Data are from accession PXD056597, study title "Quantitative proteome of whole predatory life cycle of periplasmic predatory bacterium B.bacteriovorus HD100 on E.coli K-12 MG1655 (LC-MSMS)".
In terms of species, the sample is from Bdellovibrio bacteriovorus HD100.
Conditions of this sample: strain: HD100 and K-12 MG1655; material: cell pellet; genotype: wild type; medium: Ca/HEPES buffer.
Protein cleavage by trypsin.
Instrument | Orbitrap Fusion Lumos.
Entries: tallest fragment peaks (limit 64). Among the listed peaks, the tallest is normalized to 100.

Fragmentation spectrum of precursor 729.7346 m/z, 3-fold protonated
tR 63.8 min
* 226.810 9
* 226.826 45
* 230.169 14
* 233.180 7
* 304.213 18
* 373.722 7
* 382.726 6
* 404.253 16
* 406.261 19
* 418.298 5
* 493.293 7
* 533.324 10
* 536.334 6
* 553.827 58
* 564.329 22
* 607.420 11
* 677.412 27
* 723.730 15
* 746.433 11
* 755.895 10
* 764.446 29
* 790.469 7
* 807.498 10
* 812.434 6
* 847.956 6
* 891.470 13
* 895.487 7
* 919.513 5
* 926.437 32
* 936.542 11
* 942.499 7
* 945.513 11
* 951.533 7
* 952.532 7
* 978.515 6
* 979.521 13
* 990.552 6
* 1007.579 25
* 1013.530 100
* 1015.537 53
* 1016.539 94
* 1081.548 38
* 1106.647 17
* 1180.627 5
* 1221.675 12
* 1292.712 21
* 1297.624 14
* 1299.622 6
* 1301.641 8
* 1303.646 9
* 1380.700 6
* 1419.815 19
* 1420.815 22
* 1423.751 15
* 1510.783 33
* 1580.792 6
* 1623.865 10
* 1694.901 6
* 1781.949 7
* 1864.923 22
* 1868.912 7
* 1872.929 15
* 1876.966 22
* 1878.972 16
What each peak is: 553.83 is y7++, 1081.55 is b8+, 1510.78 is y11+, 764.45 is b5+, 677.41 is b4+, 1007.58 is y6+, 564.33 is b3+, 1292.71 is y9+, 406.26 is b1+, 304.21 is y2++, 1106.65 is y7+, 404.25 is y4++, 723.73 is p-H2O+++, 1423.75 is y10+, 891.47 is y14++, 1221.68 is y8+, 936.54 is y5+, 746.43 is b5-H2O+, 607.42 is y2+, 807.50 is y4+, 1623.87 is y12+, 755.90 is y11++, 493.29 is b2+, 1781.95 is y14+, 790.47 is y4-NH3+, 895.49 is b6+, 536.33 is a3+, 847.96 is y13++, 990.55 is y6-NH3+, 1380.70 is b11+, 812.43 is y12++, 1694.90 is y13+, 1180.63 is b9+, 919.51 is y5-NH3+
Top candidate: (tmtpro)-TSALSMADVAEAEK(tmtpro)R (very strong)
Modified residues: a TMTpro tag on the N-terminus and a TMTpro tag on K14
Bonds covered: 12 of 14
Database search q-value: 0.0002
From protein: FHA domain-containing protein (Bd0473, Q6MQJ3)
Location: 244-258
Species: Bdellovibrio bacteriovorus
Residues the ladder does not order: A12-E13, K14-R15